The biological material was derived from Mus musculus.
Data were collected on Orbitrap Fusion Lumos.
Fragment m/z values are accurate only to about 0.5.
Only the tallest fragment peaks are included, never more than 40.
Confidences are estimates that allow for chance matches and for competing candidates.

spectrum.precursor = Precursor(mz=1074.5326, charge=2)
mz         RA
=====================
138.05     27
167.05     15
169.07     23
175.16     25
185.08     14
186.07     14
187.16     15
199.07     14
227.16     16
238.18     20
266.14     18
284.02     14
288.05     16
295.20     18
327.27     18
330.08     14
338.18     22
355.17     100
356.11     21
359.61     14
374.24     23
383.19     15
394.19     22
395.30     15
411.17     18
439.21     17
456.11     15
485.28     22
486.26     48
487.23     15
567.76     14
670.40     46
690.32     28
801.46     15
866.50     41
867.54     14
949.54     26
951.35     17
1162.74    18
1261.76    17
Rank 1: (-17.03)-QTAAMFGVVNVT(+79.97)PVPGDLLR
ID confidence: confident
PTMs: cyclisation to pyroglutamate on the N-terminus and phosphorylation on T12
Theoretical neutral mass: 2147.0486 Da
Precursor error: +0.9 ppm
Explained intensity: 55%
Backbone bonds with an ion: 7 of 19
Measured neutral mass: 2147.051 Da
Fragment annotation: 175.16 (y1+) | 185.08 (a2+) | 266.14 (b3-H2O+) | 284.02 (b3+) | 327.27 (a4+) | 338.18 (b4-NH3+) | 355.17 (b4+) | 356.11 (b4+ M+1) | 486.26 (b5+) | 487.23 (b5+ M+1) | 670.40 (y6+) | 690.32 (b7+) | 866.50 (y8+) | 867.54 (y8+ M+1) | 949.54 (y9-H3PO4+) | 1162.74 (y11-H3PO4+) | 1261.76 (y12-H3PO4+)